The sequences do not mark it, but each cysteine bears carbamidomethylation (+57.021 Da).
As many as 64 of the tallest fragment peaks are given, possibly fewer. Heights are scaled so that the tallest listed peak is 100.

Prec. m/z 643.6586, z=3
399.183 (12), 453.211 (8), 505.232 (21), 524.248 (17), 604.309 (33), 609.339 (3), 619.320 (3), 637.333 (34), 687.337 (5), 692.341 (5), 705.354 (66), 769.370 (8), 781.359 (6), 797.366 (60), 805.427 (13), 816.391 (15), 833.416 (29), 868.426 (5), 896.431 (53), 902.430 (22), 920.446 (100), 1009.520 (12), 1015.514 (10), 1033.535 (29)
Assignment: SLHDALCVLSQTVNDTR
How sure: firm, 99%
Mods: only the fixed ones; Molecular formula: C79H133N25O29S; Backbone bonds with an ion: 10 of 16; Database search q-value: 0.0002; Source protein: T-complex protein 1 subunit beta (CCT2, Q940P8); Residues: 384-400; Neutral mass: 1927.954 Da
Peak annotations: 399.18 [b7++], 453.21 [b4+], 505.23 [y4+], 524.25 [b5+], 604.31 [y5+], 609.34 [a6+], 619.32 [b6-H2O+], 637.33 [b6+], 687.34 [y6-H2O+], 705.35 [y6+], 769.37 [a7+], 797.37 [b7+], 816.39 [y7-NH3+], 833.42 [y7+], 896.43 [b8+], 902.43 [y8-H2O+], 920.45 [y8+], 1009.52 [b9+], 1015.51 [y9-H2O+], 1033.54 [y9+]

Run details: Derived from Arabidopsis thaliana. Conditions of this sample: material: rosette leaf, StrepTactin affinity eluate. The proteins had been digested by trypsin. Instrument used: Q Exactive.